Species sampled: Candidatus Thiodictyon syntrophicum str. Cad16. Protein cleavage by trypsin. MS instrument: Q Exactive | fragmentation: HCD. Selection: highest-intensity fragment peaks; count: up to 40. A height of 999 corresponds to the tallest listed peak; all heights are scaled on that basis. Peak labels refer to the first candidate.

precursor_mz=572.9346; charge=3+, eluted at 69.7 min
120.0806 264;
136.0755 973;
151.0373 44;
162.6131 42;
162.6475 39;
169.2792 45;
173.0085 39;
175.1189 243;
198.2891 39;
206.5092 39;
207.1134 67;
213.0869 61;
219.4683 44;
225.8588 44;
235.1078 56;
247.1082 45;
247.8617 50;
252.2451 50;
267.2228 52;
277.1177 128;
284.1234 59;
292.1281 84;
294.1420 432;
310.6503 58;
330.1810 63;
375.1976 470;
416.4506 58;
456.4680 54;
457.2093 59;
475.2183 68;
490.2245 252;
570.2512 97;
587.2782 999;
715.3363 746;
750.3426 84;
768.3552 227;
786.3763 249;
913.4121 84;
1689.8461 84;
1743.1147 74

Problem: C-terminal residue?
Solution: Arginine, symbol R.

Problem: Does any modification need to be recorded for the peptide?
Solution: No, there is none to report.

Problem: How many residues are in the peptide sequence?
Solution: Its length is 15 residues.

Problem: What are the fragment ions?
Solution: y5 at 587.2782, immonium Y at 136.0755, y7 at 715.3363, y3 at 375.1976, y5 2+ at 294.1420, immonium F at 120.0806, y4 at 490.2245, y8 at 786.3763, y1 at 175.1189, b6 at 768.3552, internal FE at 277.1177, y5-NH3 at 570.2512, b7-H2O at 913.4121, b6-H2O at 750.3426, b2 at 292.1281, y9 2+ at 475.2183, internal YA-CO at 207.1134, internal PD at 213.0869, internal APD at 284.1234, internal YA at 235.1078

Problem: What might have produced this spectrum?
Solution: QYSLFEYAGAPDAER, probability 99%

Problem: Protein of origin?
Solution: Pyruvate-flavodoxin oxidoreductase (THSYN_04340, A0A2K8U3Z8), residues 259 to 273.

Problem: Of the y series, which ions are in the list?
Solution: y1, y3, y4, y5, y7, y8 and y9.